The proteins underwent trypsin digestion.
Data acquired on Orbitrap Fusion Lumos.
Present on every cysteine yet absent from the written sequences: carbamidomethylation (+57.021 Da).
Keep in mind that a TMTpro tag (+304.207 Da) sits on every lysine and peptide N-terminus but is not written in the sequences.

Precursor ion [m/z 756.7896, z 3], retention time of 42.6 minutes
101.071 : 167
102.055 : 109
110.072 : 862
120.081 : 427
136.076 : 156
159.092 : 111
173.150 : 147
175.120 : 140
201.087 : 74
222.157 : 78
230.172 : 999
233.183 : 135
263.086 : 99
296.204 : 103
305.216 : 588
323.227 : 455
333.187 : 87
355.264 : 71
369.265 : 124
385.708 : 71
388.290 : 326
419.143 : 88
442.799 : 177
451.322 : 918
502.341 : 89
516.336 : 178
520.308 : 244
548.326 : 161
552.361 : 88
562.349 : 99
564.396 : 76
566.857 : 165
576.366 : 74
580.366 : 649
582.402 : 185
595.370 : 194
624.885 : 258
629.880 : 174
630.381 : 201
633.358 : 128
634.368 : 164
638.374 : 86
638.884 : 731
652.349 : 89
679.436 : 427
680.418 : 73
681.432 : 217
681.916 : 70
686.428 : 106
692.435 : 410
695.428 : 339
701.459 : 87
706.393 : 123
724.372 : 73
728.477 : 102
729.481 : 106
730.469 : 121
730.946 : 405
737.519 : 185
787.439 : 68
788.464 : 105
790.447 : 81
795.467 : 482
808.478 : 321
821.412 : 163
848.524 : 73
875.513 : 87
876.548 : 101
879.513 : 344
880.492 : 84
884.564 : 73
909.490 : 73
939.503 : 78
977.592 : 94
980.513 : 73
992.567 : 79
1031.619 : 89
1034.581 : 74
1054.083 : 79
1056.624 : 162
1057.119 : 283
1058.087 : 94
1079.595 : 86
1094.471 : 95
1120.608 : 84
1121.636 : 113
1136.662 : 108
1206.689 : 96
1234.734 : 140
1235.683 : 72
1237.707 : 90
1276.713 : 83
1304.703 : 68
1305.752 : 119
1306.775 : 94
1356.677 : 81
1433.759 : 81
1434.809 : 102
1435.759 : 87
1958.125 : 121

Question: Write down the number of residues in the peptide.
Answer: Length: 12 residues.

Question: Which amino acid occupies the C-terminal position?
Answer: K, lysine.

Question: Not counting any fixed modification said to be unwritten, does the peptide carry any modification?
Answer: Negative.

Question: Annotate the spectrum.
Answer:
| m/z | ion |
|---|---|
| 451.322 | y1 +K |
| 580.366 | y2 +E |
| 679.436 | y3 +V |
| 808.478 | y4 +E |
| 879.513 | y5 +A |
| 1136.662 | y8 +GSL |
| 1237.707 | y9 +T |
| 737.519 | b1 +K |
| 369.265 | b1^2 |
| 442.799 | b2^2 +F |
| 516.336 | b3^2 +F |
| 566.857 | b4^2 +T |
| 595.370 | b5^2 +G |
| 638.884 | b6^2 +S |
| 695.428 | b7^2 +L |
| 730.946 | b8^2 +A |
| 795.467 | b9^2 +E |
| 629.880 | b6-H2O^2 |
| 686.428 | b7-H2O^2 |
| 102.055 | E immonium |
| 120.081 | F immonium |
| 305.216 | whole tag |
| 630.381 | b6-H2O^2 M+1 |

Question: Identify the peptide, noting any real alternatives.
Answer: KFFTGSLAEVEK
Confidence: 99%

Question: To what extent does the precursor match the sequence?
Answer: A theoretical m/z of 756.7855 puts the error at +5.4 ppm.